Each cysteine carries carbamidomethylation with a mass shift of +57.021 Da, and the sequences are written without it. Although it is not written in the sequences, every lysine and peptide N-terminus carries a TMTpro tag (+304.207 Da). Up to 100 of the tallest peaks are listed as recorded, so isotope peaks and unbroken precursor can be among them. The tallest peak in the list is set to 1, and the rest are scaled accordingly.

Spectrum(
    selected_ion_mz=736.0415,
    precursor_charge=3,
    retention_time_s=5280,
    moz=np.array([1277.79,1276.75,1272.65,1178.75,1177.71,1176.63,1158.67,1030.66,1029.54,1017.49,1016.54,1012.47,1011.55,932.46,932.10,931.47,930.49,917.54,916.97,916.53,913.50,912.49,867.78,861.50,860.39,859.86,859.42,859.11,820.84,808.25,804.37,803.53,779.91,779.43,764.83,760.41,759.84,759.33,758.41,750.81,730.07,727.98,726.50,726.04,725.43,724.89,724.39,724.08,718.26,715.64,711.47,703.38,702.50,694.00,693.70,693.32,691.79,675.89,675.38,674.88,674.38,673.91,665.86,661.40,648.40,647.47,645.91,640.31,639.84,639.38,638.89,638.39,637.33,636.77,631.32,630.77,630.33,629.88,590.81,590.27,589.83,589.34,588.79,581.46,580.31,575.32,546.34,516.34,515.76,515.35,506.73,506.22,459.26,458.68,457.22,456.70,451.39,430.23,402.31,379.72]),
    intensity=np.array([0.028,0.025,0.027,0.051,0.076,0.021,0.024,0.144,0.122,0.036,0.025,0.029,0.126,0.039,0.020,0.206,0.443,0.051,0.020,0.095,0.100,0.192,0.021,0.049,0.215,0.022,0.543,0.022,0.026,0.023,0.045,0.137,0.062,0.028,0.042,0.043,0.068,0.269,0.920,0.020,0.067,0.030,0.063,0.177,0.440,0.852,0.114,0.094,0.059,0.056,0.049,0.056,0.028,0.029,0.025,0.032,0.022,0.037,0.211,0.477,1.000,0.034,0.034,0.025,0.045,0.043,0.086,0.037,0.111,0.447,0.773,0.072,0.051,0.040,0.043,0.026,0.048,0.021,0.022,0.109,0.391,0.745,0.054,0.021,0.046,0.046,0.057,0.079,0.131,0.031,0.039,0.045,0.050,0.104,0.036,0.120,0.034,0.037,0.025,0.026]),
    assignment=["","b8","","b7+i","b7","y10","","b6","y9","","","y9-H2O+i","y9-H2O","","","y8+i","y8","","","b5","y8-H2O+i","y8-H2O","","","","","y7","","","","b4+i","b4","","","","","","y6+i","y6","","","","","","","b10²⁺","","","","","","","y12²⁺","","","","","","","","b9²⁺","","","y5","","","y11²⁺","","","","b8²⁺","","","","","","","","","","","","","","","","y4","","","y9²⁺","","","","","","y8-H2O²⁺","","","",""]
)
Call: YYTAINFVATPDEQNR 0.99
PTMs: only the fixed ones; Molecular formula: C93[13C]7H149N23[15N]2O31; Monoisotopic mass: 2205.1027 Da; Matched intensity: 52%; Observed mass: 2205.103 Da; Order taken from the database: Y1-A4, E13-R16

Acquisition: Sample source (organism): Macaca mulatta. Sample conditions: run type: fraction series; material: seminal fluid; mixed conditions: pre-THC, moderate THC, heavy THC and post-discontinuation samples plus pooled reference. Enzymatic digestion was performed using trypsin. Instrument: Orbitrap Fusion. Fragment m/z values are accurate only to about 0.5.